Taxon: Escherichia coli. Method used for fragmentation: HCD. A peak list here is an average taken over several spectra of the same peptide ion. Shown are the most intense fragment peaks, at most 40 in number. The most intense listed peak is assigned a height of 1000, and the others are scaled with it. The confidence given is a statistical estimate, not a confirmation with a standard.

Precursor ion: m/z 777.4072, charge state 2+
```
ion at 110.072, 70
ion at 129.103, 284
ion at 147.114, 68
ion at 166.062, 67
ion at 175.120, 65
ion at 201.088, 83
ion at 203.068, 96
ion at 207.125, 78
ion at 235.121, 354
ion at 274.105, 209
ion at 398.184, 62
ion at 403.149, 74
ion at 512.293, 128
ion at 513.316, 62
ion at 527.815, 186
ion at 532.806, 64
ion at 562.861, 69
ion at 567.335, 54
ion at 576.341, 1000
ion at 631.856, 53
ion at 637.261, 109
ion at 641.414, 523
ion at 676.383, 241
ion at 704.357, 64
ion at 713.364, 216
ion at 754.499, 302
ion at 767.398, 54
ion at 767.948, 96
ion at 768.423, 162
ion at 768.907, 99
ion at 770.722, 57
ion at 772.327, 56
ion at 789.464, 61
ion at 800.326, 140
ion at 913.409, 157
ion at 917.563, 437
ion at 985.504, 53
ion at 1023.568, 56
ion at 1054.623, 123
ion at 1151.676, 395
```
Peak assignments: 110.072 immonium H; 129.103 y1-H2O; 147.114 y1; 201.088 int(AE); 203.068 b2; 207.125 int(PH-CO); 235.121 int(PH); 274.105 b3; 398.184 int(PHY); 403.149 b4; 527.815 y8++; 576.341 y9++; 631.856 y10-H2O++; 637.261 b6; 641.414 y5; 676.383 y11++; 704.357 b12++; 754.499 y6; 772.327 a7; 800.326 b7; 913.409 b8; 917.563 y7; 1054.623 y8; 1151.676 y9
Rank 1: SDAEPHYLPQLRK (99%)
Elemental formula: C69H108N20O21 | Calculated monoisotopic mass: 1552.7998 Da | Cleavages seen: 8 of 12 | Protein: Cell division topological specificity factor (minE, P0A734) | Taxon: Escherichia coli